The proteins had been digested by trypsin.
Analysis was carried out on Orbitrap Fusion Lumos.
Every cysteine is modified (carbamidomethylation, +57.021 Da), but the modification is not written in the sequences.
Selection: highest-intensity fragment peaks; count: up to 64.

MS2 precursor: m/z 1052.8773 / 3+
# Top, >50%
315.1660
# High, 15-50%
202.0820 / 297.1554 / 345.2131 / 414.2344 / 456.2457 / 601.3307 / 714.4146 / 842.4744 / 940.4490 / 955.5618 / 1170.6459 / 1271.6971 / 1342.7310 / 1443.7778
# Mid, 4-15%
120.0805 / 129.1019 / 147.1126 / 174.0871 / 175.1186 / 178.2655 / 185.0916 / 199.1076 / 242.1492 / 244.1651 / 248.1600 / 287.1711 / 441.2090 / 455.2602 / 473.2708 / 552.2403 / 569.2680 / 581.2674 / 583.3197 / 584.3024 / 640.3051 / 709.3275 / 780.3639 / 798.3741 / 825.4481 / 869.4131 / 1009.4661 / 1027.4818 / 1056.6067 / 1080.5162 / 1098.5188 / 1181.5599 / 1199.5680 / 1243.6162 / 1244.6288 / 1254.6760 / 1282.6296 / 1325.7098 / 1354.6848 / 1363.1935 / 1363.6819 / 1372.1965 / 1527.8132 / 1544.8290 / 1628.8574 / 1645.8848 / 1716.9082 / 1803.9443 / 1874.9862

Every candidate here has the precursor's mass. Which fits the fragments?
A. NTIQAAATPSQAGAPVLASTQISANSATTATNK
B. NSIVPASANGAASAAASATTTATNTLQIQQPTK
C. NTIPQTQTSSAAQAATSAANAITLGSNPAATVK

Answer: B
The b and y ion matches total 3 for A, 24 for B and 1 for C.

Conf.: 0.99
Matched peaks: 315.1660 b3; 345.2131 y3; 414.2344 b4; 1271.6971 y11; 297.1554 b3-H2O; 842.4744 y7; 1170.6459 y10; 601.3307 y5; 714.4146 y6; 202.0820 b2; 1342.7310 y12; 456.2457 y4-NH3; 955.5618 y8; 1443.7778 y13; 287.1711 a3; 1056.6067 y9; 455.2602 y4-H2O; 1544.8290 y14; 473.2708 y4; 1645.8848 y15; 1363.6819 y29-NH3^2+; 1244.6288 y26^2+; 441.2090 internal PASAN; 584.3024 y5-NH3; 825.4481 y7-NH3; 1372.1965 y29^2+; 147.1126 y1; 1803.9443 y17; 1254.6760 y11-NH3; 248.1600 y2; 242.1492 internal LQ; 1282.6296 b15; 1325.7098 y12-NH3; 199.1076 internal PT; 1716.9082 y16; 583.3197 y5-H2O; 129.1019 y1-H2O; 174.0871 a2; 1628.8574 y15-NH3; 1874.9862 y18; 1527.8132 y14-NH3; 1363.1935 y29-H2O^2+